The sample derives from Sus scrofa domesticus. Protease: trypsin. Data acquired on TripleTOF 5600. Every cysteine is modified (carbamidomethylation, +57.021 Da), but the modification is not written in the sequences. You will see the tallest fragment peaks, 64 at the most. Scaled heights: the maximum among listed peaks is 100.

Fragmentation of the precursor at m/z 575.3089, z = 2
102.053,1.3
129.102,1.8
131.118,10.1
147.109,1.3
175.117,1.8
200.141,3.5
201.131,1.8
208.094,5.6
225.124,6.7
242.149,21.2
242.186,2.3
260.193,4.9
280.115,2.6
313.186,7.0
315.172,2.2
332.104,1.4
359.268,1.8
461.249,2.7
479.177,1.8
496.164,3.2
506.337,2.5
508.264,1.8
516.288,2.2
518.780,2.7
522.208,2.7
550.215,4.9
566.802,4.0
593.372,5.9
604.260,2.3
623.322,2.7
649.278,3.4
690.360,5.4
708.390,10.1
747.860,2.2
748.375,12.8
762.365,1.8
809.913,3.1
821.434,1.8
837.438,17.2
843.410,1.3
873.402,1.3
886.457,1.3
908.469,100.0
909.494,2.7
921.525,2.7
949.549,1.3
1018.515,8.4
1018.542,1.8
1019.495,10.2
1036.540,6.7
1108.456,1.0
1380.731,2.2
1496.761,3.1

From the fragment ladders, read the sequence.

Precursor m/z = 575.3089, charge = 2+, neutral mass = 1148.603 Da.

Reading from the C-terminal end, the y series starts at water plus a proton (19.018):
y2 260.193: +241.175 = a gap that could be K + L/I
y3 359.268: +99.075 = V
y4 506.337: +147.069 = F
y5 593.372: +87.035 = S
y6 708.390: +115.018 = D
y7 837.438: +129.048 = E
y8 908.469: +71.031 = A
y9 1036.540: +128.071 = Q
Remaining mass between the last y ion and MH+: 113.07 = L/I

b series, reading in from the N-terminus, initial value a proton (1.007):
b2 242.149: +241.142 = a gap that could be L/I + Q
b3 313.186: +71.037 = A

What the steps support is LQAEDSFV[241.175 Da]; they leave the rest open. Leu and Ile weigh the same, so both are written L.

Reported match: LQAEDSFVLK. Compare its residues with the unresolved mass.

Gap 241.175 -> LK (241.179)
The whole peptide comes to 1148.608 Da, against 1148.603 measured.

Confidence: very strong
Ion assignments:
260.193,y(2)
359.268,y(3)
506.337,y(4)
593.372,y(5)
708.390,y(6)
837.438,y(7)
908.469,y(8)
1036.540,y(9)
242.149,b(2)
313.186,b(3)
129.102,y(1)-H2O
242.186,y(2)-H2O
1018.515,y(9)-H2O
1019.495,y(9)-NH3
225.124,b(2)-NH3
873.402,b(8)-NH3
566.802,precursor-NH3 2+
479.177,EDSF internal